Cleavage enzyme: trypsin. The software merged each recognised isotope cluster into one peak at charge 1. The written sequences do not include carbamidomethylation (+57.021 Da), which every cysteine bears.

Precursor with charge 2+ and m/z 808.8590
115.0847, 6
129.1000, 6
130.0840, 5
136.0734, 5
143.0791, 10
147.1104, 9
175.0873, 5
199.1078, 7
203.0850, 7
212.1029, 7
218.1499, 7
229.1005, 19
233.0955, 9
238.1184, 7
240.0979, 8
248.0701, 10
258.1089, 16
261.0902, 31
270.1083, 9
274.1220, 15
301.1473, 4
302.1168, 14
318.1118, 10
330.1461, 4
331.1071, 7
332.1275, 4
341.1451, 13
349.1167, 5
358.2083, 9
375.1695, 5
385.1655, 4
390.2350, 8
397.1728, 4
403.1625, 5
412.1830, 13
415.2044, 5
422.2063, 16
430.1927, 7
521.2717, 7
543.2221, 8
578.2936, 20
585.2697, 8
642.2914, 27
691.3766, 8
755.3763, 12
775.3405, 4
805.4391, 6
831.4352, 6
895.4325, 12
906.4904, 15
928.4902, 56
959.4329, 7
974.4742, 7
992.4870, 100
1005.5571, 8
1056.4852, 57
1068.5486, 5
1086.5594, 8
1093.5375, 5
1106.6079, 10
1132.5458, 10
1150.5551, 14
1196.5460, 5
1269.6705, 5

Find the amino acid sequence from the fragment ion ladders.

With m/z 808.8590 and charge 2+, the precursor has a neutral mass of 1615.703 Da.

With water plus a proton (19.018) as the starting point, the y ladder from the C-terminus reads:
y1 147.1104: +128.0926 = K
y2 218.1499: +71.0395 = A
y4 422.2063: +204.0564 = maybe G + M(+15.99); order not shown
y5 585.2697: +163.0634 = Y
y6 642.2914: +57.0217 = G
y7 755.3763: +113.0849 = L/I
y9 959.4329: +204.0566 = maybe G + M(+15.99); order not shown
y10 1056.4852: +97.0523 = P
MH+ - last y ion: 560.23 = unidentified residues

b ladder as read from the N-terminus, with a proton (1.007) as the base:
b2 143.0791: +142.0718 = a gap consistent with A + A
b3 274.1220: +131.0429 = M
b4 403.1625: +129.0405 = E

Between the cleavages of b 403.1625 and y 1056.4852, by the precursor mass: 158.07 = maybe A + S, or G + T; order not shown

The steps fix <142.0718>ME<158.07>P<204.0566>LGY<204.0564>AK, where a mass stands for residues that they leave open. Each L may be isoleucine.

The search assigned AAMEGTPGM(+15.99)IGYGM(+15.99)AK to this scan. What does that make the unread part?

142.0718: AA, 142.074 by calculation
158.07: GT, 158.069 by calculation
204.0566: GM(+15.99), 204.057 by calculation
204.0564: GM(+15.99), 204.057 by calculation
Its calculated mass is 1615.704 Da, and the precursor gives 1615.703.

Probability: 99%
Ion assignments:
  147.1104 y_1
  218.1499 y_2
  422.2063 y_4
  585.2697 y_5
  642.2914 y_6
  755.3763 y_7
  959.4329 y_9
  1056.4852 y_10
  143.0791 b_2
  274.1220 b_3
  403.1625 b_4
  130.0840 y_1-NH3
  358.2083 y_4-CH4SO
  521.2717 y_5-CH4SO
  578.2936 y_6-CH4SO
  691.3766 y_7-CH4SO
  895.4325 y_9-CH4SO
  992.4870 y_10-CH4SO
  1093.5375 y_11-CH4SO
  1150.5551 y_12-CH4SO
  1196.5460 y_12-H2O
  543.2221 b_6-H2O
  115.0847 a_2
  375.1695 a_4
  302.1168 int PGM(+15.99)
  318.1118 int MEG
  332.1275 int AME
  136.0734 imm(Y)